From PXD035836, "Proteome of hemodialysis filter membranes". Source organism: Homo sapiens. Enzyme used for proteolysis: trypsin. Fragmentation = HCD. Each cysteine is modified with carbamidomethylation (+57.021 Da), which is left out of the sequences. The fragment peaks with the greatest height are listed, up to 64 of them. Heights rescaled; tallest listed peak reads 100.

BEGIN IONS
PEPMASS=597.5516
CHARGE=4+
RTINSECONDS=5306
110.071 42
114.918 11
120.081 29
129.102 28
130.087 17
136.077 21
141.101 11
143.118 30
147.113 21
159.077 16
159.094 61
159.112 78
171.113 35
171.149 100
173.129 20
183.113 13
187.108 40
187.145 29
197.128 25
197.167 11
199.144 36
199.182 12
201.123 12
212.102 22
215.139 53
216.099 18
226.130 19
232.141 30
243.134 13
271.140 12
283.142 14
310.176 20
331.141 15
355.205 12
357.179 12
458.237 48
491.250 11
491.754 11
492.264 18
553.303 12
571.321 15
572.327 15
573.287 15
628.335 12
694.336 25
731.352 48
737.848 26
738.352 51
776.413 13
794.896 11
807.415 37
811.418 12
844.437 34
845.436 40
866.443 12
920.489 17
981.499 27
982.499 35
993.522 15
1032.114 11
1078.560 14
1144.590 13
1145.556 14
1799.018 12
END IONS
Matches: {"ELLSQGATLSGWYHLCLPEGR": "99%"}
Precursor error: +1.4 ppm
Intensity explained: 33%
Backbone bonds with an ion: 10 of 20
From protein: Ficolin-3 (FCN3, O75636)
Neutral mass: 2386.177 Da
Labelled peaks: 159.09 is W immonium, 215.14 is a(2), 458.24 is y(4), 731.35 is y(6), 110.07 is H immonium, 844.44 is y(7), 232.14 is y(2), 981.50 is y(8), 737.85 is y(12)^2, 694.34 is y(11)^2, 136.08 is Y immonium, 571.32 is y(5), 331.14 is internal-SGW, 243.13 is b(2), 553.30 is b(5)-H2O, 357.18 is y(6)-H2O^2, 628.34 is b(6), 491.75 is y(8)^2 isotope, 491.25 is y(8)^2